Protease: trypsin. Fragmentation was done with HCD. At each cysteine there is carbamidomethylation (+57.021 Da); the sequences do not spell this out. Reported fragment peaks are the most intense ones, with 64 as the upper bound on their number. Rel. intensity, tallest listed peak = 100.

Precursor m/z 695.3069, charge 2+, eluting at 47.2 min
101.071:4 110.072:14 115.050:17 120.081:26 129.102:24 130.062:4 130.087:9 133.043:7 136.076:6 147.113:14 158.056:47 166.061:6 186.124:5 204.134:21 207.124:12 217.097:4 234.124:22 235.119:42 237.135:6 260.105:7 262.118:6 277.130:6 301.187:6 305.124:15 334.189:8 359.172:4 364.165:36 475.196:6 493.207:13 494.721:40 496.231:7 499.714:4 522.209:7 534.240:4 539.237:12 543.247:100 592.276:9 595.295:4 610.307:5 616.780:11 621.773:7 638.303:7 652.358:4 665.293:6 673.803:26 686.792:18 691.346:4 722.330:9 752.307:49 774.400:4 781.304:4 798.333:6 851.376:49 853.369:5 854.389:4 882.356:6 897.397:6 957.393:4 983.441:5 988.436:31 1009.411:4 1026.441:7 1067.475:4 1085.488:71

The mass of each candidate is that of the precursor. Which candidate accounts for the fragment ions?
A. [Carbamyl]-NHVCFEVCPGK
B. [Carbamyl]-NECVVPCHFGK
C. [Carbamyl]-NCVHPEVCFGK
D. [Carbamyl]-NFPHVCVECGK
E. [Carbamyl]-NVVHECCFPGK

Best fit: D

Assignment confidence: 0.99
Interpreted peaks:
543.247 y9++
1085.488 y9
752.307 y6
851.376 y7
158.056 b1
235.119 int. PH
494.721 y8++
364.165 y3
988.436 y8
120.081 imm. F
129.102 y1-H2O
204.134 y2
686.792 prec-NH3++
305.124 b2
110.072 imm. H
147.113 y1
493.207 y4
539.237 b4
207.124 int. PH-CO
616.780 y10++
130.087 y1-NH3
592.276 y5
722.330 int. PHVCVE
334.189 int. PHV
1026.441 b8
638.303 b5
522.209 b4-NH3
133.043 imm. C(cam)
496.231 int. HVCV
260.105 int. VC
475.196 y4-H2O
277.130 a2
798.333 b6
237.135 int. HV
897.397 b7
186.124 y2-H2O
610.307 a5
534.240 y9-H2O++
1067.475 y9-H2O
781.304 b6-NH3
1009.411 b8-NH3
359.172 int. VCV
130.062 a1